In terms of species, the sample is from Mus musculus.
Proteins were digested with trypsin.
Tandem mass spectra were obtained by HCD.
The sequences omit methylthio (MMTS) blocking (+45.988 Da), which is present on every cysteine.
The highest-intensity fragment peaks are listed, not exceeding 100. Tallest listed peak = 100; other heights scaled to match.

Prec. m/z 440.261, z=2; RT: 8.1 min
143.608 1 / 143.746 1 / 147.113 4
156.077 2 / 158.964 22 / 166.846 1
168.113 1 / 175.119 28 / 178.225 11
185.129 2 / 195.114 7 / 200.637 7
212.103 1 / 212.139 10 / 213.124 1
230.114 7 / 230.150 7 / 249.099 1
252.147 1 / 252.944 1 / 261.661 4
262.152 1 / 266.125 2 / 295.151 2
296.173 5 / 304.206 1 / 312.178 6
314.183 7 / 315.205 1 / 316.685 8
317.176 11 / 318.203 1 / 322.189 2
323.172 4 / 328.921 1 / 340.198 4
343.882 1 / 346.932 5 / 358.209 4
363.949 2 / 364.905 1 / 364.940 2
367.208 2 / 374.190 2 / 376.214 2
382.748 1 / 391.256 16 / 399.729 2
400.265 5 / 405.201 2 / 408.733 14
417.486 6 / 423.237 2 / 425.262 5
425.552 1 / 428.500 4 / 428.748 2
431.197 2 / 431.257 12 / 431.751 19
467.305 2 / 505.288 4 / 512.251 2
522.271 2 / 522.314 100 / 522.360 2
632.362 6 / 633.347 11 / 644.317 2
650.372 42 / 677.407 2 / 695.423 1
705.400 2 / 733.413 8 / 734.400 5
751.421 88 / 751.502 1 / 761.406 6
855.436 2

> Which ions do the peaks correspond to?
y1 at 175.119, y2 at 312.178, y3 at 425.262, y4 at 522.314, y4²⁺ at 261.661, y5 at 650.372, y6 at 751.421, y6²⁺ at 376.214, b2 at 230.150, b3 at 358.209, b6 at 705.400, y2-NH3 at 295.151, y4-NH3 at 505.288, y5-NH3 at 633.347, y5-NH3²⁺ at 317.176, y6-H2O at 733.413, y6-NH3 at 734.400, y6-H2O²⁺ at 367.208, b2-H2O at 212.139, b2-NH3 at 213.124, b3-H2O at 340.198, a6 at 677.407, precursor-H2O²⁺ at 431.257, precursor-NH3²⁺ at 431.751, int(TQ-H2O) at 212.103, int(TQ) at 230.114

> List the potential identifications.
KTQPLHR
Probability: 99%

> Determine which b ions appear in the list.
b2, b3 and b6.

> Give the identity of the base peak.
The signal at m/z 522.314 is annotated y4: the last 4 residues (PLHR), charge 1+.

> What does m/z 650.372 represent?
The signal at m/z 650.372 is annotated y5: the last 5 residues (QPLHR), charge 1+.